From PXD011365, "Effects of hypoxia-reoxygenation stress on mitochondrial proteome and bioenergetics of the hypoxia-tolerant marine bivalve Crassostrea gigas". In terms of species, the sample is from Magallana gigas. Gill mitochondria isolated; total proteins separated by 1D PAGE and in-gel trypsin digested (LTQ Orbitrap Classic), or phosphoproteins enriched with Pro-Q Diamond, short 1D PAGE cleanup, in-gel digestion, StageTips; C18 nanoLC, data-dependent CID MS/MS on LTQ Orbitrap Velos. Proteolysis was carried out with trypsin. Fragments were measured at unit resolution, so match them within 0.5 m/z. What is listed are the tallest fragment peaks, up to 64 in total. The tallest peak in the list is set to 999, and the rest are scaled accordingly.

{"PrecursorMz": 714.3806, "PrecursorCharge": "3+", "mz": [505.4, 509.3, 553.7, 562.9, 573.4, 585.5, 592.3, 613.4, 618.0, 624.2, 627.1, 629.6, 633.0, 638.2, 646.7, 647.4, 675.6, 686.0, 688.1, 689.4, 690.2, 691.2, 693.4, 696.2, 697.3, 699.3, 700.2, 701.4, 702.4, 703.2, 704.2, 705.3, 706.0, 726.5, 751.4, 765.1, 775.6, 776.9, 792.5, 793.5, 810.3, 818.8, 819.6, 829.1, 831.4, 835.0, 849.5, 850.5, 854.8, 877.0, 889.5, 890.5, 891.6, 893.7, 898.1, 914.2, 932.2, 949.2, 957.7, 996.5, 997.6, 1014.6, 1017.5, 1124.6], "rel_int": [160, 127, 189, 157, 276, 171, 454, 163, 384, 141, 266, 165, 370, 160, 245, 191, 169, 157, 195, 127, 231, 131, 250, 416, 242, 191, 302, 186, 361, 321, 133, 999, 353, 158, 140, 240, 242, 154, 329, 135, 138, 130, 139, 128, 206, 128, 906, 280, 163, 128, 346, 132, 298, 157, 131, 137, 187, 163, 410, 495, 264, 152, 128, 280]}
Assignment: INKEQLYQQFGSLSASSIK
Confidence in the match: 99%
Molecular formula: C95H153N25O31
Intensity explained: 49%
Precursor neutral mass: 2140.120 Da
Order not fixed by the main ion series: L6-Y7, A15-S16, S17-K19
Matched peaks: 505.4 -> y5, 592.3 -> y6, 705.3 -> y7, 792.5 -> y8, 849.5 -> y9, 996.5 -> y10, 1124.6 -> y11, 562.9 -> y11++, 627.1 -> y12++, 765.1 -> y14++, 829.1 -> y15++, 893.7 -> y16++, 957.7 -> y17++, 1014.6 -> y18++, 613.4 -> b5, 889.5 -> b7, 1017.5 -> b8, 509.3 -> b8++, 573.4 -> b9++, 675.6 -> b11++, 775.6 -> b13++, 898.1 -> b16++, 793.5 -> y8 iso1, 850.5 -> y9 iso1, 890.5 -> b7 iso1, 997.6 -> y10 iso1